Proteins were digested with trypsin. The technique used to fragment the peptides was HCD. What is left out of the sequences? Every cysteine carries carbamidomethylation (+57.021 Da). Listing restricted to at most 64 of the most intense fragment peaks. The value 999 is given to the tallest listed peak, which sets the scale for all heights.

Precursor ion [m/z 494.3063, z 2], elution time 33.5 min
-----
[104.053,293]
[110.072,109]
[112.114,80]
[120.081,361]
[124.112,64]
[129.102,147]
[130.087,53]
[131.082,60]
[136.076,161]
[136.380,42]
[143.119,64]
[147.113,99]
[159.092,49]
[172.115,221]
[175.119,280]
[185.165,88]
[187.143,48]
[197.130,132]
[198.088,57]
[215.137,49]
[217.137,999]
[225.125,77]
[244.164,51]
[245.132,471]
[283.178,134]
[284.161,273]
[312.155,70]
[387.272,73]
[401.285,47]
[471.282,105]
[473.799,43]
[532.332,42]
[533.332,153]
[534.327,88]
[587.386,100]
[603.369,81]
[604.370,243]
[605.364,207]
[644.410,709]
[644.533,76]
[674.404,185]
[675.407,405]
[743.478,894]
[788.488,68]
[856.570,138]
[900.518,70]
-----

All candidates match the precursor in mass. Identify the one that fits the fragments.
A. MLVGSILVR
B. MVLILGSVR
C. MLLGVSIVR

Answer: A
For the b and y ions, the match counts are 7 for A, 3 for B and 5 for C.

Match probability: 99%
Peaks accounted for: 217.137 a2+, 743.478 y7+, 644.410 y6+, 245.132 b2+, 104.053 immonium M, 175.119 y1+, 856.570 y8+, 587.386 y5+, 387.272 y3+